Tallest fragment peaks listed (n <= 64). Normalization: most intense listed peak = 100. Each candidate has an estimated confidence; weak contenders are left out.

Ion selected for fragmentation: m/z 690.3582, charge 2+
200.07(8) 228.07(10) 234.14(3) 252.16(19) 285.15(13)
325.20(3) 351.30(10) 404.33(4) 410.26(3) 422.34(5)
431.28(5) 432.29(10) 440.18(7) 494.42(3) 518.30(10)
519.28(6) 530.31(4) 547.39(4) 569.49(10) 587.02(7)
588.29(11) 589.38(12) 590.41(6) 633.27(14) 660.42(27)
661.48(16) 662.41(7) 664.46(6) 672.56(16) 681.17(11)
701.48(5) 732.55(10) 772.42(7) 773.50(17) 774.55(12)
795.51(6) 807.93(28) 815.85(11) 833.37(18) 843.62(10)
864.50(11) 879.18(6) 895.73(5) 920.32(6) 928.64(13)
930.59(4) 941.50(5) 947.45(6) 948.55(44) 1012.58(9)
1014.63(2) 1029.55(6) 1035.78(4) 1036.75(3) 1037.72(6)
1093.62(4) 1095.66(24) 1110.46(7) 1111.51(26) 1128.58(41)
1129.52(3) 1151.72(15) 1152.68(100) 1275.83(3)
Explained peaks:
mz,ion
252.16,y2
351.30,y3
422.34,y4
569.49,y5
732.55,y6
833.37,y7
948.55,y8
1095.66,y9
1152.68,y10
633.27,y11^2
228.07,b2
285.15,b3
432.29,b4
547.39,b5
1029.55,b9
1128.58,b10
234.14,y2-18
530.31,b5-17
941.50,b8-17
1012.58,b9-17
1110.46,b10-18
1111.51,b10-17
200.07,a2
681.17,p-18^2
1129.52,b10 isotope
Possible sequences:
1. NLGFDTYFAVPK[Label:13C(6)15N(2)] | near certain
Modifications: a heavy SILAC label on K12
Backbone bonds with an ion: 10 of 11
From protein: Octanoyltransferase LipM (lipM, A0A0H3K8B7)
Residues: 122-133
Taxon: Staphylococcus aureus
Observed mass: 1378.702 Da
Order not fixed by the main ion series: P11-K12

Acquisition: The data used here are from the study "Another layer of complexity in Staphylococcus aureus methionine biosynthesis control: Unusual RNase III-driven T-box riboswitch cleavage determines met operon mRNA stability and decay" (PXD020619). Sampled organism(s): Staphylococcus aureus subsp. aureus str. Newman. Experimental condition: strain: Newman; material: cells; medium: chemically defined medium without methionine; treatment: methionine addition after methionine deprivation; dose: 10 mM methionine. Proteolytic enzyme: trypsin. Low-resolution MS/MS; allow 0.5 m/z on fragment masses.